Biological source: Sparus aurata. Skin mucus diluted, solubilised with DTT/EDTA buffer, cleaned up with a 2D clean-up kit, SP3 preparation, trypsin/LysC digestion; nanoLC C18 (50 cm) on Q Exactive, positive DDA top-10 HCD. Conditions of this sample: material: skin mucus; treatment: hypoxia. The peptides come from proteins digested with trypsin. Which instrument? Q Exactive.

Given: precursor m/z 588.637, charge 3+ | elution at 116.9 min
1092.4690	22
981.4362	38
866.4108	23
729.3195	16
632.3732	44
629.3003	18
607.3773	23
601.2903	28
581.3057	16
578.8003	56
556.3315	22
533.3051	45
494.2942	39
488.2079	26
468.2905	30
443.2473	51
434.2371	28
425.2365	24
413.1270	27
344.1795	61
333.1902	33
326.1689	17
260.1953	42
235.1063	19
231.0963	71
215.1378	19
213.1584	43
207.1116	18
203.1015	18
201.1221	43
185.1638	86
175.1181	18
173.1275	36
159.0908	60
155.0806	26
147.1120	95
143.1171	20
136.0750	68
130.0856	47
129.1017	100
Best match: VITELVQDGNNFTWK, secure, 99%
Formula: C80H122N20O25 | Bonds covered: 9 of 14 | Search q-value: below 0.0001 | Observed mass: 1762.889 Da | Stretches of unproven order: V1-I2, T3-E4, V6-Q7, G9-N11
Annotation:
* 129.1017 = y1-H2O
* 130.0856 = y1-NH3
* 147.1120 = y1
* 159.0908 = imm(W)
* 185.1638 = a2
* 213.1584 = b2
* 326.1689 = int(ITE-H2O)
* 333.1902 = y2
* 344.1795 = int(ITE)
* 425.2365 = b4-H2O
* 434.2371 = y3
* 443.2473 = b4
* 556.3315 = b5
* 581.3057 = y4
* 866.4108 = y7
* 981.4362 = y8
* 1092.4690 = y9-NH3